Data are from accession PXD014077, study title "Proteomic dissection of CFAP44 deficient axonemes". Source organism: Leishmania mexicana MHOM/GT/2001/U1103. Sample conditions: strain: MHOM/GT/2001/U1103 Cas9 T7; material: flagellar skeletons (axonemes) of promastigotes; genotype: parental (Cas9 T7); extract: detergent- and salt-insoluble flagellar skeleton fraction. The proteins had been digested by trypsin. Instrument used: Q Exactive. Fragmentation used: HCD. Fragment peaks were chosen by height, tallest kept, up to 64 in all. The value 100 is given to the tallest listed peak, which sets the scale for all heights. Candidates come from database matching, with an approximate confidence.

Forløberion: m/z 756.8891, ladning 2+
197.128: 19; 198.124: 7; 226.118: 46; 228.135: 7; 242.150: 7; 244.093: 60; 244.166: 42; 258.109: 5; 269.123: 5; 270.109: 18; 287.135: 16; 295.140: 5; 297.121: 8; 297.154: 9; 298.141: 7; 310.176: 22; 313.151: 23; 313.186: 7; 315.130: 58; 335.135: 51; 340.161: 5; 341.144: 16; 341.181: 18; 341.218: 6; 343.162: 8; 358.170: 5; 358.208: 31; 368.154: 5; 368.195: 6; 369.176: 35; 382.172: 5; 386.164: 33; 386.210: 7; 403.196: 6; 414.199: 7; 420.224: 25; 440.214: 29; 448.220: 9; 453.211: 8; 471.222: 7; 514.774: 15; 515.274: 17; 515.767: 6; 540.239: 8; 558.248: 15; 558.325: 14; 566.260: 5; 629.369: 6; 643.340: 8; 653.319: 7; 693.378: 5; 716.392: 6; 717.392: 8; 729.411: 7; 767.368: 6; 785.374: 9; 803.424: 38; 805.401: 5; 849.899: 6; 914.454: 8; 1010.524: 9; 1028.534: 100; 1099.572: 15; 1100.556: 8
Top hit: VAGDAAPQSSASINPK (0.99)
Modifications: none; Molecular formula: C63H105N19O24; Bonds covered: 10 of 15; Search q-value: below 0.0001; Observed mass: 1511.764 Da
Matched peaks: 244.17 is y2, 358.21 is y3, 558.33 is y5, 629.37 is y6, 716.39 is y7, 803.42 is y8, 1028.53 is y10, 514.77 is y10^2, 1099.57 is y11, 228.14 is b3, 343.16 is b4, 414.20 is b5, 341.18 is y3-17, 914.45 is y9-17, 1010.52 is y10-18, 244.09 is internal AGD, 258.11 is internal DAA, 295.14 is internal PQS-18, 297.15 is internal APQ, 313.15 is internal PQS, 315.13 is internal AGDA, 368.20 is internal AAPQ, 471.22 is internal PQSSA, 558.25 is internal PQSSAS, 515.27 is y10^2+i